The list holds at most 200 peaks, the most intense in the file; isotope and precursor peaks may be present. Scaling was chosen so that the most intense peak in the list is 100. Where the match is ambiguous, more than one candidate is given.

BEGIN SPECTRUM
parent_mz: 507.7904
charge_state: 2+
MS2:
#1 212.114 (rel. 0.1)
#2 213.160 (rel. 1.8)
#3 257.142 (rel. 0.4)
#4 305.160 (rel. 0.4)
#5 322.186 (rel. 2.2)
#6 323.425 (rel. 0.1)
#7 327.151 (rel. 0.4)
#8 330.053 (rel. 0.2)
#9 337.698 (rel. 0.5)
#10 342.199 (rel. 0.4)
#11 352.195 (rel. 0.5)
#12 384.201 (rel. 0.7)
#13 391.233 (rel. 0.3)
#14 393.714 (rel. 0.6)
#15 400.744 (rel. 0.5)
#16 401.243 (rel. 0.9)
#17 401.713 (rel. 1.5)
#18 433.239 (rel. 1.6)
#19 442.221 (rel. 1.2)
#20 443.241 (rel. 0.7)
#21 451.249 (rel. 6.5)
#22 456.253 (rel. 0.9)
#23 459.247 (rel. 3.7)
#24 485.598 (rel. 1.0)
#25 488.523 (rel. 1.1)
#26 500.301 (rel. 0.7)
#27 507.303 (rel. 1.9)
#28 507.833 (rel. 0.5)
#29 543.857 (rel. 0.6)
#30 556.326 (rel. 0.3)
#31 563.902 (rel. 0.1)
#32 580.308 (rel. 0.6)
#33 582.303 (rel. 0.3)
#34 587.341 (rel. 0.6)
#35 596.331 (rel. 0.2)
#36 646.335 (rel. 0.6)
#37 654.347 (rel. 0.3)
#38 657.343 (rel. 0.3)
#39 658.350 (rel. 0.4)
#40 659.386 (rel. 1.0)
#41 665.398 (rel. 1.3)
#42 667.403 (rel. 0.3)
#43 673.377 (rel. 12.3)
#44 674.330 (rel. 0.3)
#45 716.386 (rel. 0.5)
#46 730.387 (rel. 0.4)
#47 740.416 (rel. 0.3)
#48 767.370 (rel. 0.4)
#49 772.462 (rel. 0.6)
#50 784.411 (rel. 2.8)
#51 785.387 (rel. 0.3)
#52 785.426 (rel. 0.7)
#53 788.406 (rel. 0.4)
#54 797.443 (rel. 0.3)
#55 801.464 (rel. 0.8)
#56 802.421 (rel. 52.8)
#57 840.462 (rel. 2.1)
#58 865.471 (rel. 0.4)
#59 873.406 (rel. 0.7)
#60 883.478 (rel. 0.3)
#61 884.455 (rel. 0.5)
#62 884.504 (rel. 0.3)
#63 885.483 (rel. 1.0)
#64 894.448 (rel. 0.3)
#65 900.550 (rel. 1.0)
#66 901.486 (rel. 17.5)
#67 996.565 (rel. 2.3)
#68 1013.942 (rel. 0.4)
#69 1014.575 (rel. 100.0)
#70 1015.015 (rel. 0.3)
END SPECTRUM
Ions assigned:
ion	m/z
y2	322.186
y3	459.247
y4	673.377
y5	802.421
y5²⁺	401.713
y6	901.486
y6²⁺	451.249
b2	213.160
b3	342.199
b6	840.462
y2-NH3	305.160
y3-NH3	442.221
y5-H2O	784.411
y5-NH3	785.387
y6-H2O	883.478
y6-NH3	884.455
prec	1014.575
K[+86.0368]H internal	352.195
VEK[+86.0368]H internal	580.308
Match: IVEK[+86.0368]HFR (prob. 90%)
Mods: hydroxyisobutyrylation on K4; Theoretical neutral mass: 1013.5658 Da; Precursor error: +0.4 ppm; Share of listed intensity explained: 87%; Bonds covered: 6 of 6; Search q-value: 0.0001; Precursor neutral mass: 1013.566 Da; Residues whose order the peaks leave open: none

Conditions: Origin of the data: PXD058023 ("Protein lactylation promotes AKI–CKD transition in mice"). Biological source: Mus musculus. The sample: material: kidney. The proteins underwent trypsin digestion. Spectra were acquired on timsTOF Pro. Fragment m/z values are singly charged equivalents where a charge could be assigned, and as recorded otherwise.